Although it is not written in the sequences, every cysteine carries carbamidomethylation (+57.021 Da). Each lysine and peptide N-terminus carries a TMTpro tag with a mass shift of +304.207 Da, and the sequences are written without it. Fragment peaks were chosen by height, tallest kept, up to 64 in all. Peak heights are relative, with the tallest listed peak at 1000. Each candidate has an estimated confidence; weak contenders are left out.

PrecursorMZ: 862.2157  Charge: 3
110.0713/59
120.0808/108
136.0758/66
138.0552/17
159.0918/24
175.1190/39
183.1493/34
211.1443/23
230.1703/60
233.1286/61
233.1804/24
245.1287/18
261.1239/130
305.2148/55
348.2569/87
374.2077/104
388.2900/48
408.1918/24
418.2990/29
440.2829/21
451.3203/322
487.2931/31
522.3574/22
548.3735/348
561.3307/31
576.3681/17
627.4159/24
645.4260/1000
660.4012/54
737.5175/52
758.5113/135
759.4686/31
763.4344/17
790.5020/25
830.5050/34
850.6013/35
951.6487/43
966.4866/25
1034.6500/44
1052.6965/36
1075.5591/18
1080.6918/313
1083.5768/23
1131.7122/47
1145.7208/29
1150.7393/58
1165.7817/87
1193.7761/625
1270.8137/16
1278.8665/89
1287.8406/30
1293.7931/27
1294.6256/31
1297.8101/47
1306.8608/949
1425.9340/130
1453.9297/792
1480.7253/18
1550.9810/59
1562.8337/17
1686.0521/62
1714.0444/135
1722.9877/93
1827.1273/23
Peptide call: KLTELLFPYILPPK
Confidence: near certain, 99%
Error: +1.1 ppm; Matched intensity: 85%; Cleavages seen: 13 of 13; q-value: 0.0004; Source protein: Sorting nexin 14 (Snx14, A0A8I6AT69); Location: 273-286; Taxon: Rattus norvegicus; Precursor neutral mass: 2583.625 Da
Interpreted peaks: 645.4260 -> y3 | 1306.8608 -> b6 | 1453.9297 -> b7 | 1193.7761 -> b5 | 548.3735 -> y2 | 451.3203 -> y1 | 1080.6918 -> b4 | 1714.0444 -> b9 | 758.5113 -> y4 | 1425.9340 -> a7 | 261.1239 -> int. PY | 120.0808 -> F immonium | 374.2077 -> int. PYI | 1278.8665 -> a6 | 1165.7817 -> a5 | 136.0758 -> Y immonium | 1686.0521 -> a9 | 233.1286 -> int. PY-CO | 1550.9810 -> b8 | 305.2148 -> tag ion | 737.5175 -> b1 | 1131.7122 -> y7 | 1034.6500 -> y6 | 951.6487 -> b3 | 1052.6965 -> a4 | 850.6013 -> b2 | 183.1493 -> int. LP-CO | 487.2931 -> int. PYIL | 627.4159 -> y3-H2O | 408.1918 -> int. FPY | 1827.1273 -> b10 | 211.1443 -> int. LP | 245.1287 -> int. FP

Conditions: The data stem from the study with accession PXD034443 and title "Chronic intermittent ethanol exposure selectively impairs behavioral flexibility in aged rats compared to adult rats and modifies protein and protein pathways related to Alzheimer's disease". Organism: Rattus norvegicus. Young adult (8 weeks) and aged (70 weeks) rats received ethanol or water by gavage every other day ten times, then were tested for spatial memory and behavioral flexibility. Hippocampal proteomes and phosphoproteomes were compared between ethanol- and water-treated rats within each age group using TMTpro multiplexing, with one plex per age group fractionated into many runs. Sample details: material: hippocampus; time: young adult (8 weeks old at start); tmt mix: ethanol gavage and water gavage rats; fraction: 9. Proteolysis: trypsin. The instrument used was Q Exactive HF.